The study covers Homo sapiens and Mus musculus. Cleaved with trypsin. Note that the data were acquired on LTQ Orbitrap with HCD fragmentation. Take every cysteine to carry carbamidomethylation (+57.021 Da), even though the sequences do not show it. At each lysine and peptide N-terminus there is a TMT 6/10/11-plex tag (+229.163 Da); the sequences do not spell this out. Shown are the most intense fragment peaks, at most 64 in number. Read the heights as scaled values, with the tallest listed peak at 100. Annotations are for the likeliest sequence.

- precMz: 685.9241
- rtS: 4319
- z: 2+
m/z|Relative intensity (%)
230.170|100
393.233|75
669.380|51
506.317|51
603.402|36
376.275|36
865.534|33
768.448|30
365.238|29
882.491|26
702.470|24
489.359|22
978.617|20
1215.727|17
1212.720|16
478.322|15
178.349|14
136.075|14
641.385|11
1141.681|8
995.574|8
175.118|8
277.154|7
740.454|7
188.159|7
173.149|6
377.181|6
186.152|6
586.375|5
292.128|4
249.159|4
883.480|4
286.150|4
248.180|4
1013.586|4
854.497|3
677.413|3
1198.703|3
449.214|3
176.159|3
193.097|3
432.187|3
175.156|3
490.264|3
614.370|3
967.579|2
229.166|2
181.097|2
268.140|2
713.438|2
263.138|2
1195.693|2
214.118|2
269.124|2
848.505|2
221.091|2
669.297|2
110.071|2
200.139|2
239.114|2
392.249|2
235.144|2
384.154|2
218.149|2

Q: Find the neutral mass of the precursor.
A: 1369.834 Da, from (m/z − 1.00728) × 2.

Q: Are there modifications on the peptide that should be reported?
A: No modification to report.

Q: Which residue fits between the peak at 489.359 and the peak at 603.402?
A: Delta = 114.043; match: asparagine (N) (residue mass 114.043).

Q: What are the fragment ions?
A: y1 at 376.275 | y2 at 489.359 | y3 at 603.402 | y4 at 702.470 | y5 at 865.534 | y6 at 978.617 | b1 at 393.233 | b2 at 506.317 | b3 at 669.380 | b4 at 768.448 | b5 at 882.491 | b6 at 995.574 | y3-NH3 at 586.375 | y5-NH3 at 848.505 | a1 at 365.238 | a2 at 478.322 | a3 at 641.385 | a4 at 740.454 | a5 at 854.497 | a6 at 967.579 | precursor-NH3²⁺ at 677.413 | internal VN at 214.118 | internal YV-CO at 235.144 | internal IY-CO at 249.159 | internal YV at 263.138 | internal IY at 277.154 | internal YVN at 377.181 | internal IYVN at 490.264 | immonium Y at 136.075 | tag ion at 230.170

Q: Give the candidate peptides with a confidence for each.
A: YIYVNLK (confidence 99%)

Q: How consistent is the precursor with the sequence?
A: The mass error is -2.8 ppm, as the calculated m/z is 685.9260.

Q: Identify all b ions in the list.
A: b1, b2, b3, b4, b5 and b6.

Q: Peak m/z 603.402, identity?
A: The peak at m/z 603.402 comes from y3, that is, the last 3 residues (NLK), charge 1+.

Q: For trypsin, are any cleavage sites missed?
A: Missed cleavages: none.